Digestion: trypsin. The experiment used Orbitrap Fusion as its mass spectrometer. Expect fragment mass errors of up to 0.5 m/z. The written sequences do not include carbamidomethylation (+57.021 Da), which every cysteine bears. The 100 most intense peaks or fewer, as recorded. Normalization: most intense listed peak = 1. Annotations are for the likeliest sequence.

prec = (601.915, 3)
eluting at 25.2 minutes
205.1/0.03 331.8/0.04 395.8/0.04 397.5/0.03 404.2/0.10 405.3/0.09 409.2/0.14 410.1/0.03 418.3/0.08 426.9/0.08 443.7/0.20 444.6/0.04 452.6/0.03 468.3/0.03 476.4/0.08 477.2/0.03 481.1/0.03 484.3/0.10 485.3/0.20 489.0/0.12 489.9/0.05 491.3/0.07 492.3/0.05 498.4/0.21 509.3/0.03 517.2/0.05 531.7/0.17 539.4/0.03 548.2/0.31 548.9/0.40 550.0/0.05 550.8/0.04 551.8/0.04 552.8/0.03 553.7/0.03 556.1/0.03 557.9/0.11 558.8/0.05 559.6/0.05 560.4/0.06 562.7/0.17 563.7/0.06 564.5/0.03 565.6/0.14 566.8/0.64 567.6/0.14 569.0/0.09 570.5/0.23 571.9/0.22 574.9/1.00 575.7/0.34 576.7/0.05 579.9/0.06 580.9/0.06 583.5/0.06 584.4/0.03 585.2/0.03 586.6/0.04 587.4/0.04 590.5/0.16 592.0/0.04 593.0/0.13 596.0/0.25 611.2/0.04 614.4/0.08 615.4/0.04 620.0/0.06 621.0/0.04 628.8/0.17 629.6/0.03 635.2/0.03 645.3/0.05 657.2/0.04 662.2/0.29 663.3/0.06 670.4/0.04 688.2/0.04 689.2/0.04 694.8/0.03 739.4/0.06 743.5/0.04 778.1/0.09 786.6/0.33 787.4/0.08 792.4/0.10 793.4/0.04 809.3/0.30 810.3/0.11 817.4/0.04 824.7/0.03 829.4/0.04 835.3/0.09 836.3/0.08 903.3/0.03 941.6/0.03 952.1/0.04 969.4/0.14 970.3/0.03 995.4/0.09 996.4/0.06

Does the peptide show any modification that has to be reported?
None.

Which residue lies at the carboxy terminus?
Lysine (K).

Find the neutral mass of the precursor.
It is 1802.723 Da, since (m/z − 1.00728) × 3 gives that value.

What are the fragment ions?
mz,ion
491.3,y5
548.2,y6
662.2,y7
809.3,y8
969.4,y9
485.3,y9 2+
786.6,y14 2+
688.2,b6
835.3,b7
418.3,b7 2+
995.4,b8
498.4,b8 2+
571.9,b9 2+
628.8,b10 2+
476.4,y9-H2O 2+
409.2,b4-H2O or b7-H2O 2+
596.0,prec-H2O 3+
663.3,y7 iso1
810.3,y8 iso1
970.3,y9 iso1
996.4,b8 iso1

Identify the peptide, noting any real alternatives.
1. TMGHCTFCFNGGDTAK: firm

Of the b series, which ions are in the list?
b6, b7, b8, b9 and b10.

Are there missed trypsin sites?
Zero.

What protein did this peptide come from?
PTS glucitol/sorbitol transporter subunit IIA (B2M23_04060, A0A0U2MC79), residues 78 to 93.

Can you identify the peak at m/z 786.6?
The ion observed at m/z 786.6 is y14 2+. It represents the last 14 residues (GHCTFCFNGGDTAK), charge 2+.